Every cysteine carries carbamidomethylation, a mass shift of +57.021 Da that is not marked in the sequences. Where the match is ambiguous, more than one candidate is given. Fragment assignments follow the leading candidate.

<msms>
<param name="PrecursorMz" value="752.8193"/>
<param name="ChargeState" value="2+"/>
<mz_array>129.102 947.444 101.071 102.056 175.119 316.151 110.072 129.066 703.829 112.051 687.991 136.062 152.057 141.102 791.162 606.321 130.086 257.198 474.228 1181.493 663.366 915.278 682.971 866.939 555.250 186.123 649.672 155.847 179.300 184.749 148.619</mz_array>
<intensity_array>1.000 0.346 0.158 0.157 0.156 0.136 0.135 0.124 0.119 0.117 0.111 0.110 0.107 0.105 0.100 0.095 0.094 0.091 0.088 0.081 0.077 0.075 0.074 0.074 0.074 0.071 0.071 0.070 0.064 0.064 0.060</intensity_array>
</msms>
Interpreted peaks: no ion series assigned
Peptide: no confident match
Measured neutral mass: 1503.624 Da

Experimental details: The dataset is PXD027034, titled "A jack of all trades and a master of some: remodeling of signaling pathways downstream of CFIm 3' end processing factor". The biological source of the sample is Homo sapiens. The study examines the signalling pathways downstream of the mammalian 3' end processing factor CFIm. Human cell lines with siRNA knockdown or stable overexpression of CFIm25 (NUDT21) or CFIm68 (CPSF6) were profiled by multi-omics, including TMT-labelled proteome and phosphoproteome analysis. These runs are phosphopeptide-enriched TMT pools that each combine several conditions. Urea lysis, reduction and alkylation, Lys-C/trypsin digestion, C18 desalting, TMT 6-plex labelling, IMAC phosphopeptide enrichment; nano-LC C18 90 min gradient, Q Exactive HF, top-10 data-dependent acquisition. Conditions of this sample: material: cultured cells (cell line). Instrument of acquisition: Q Exactive HF.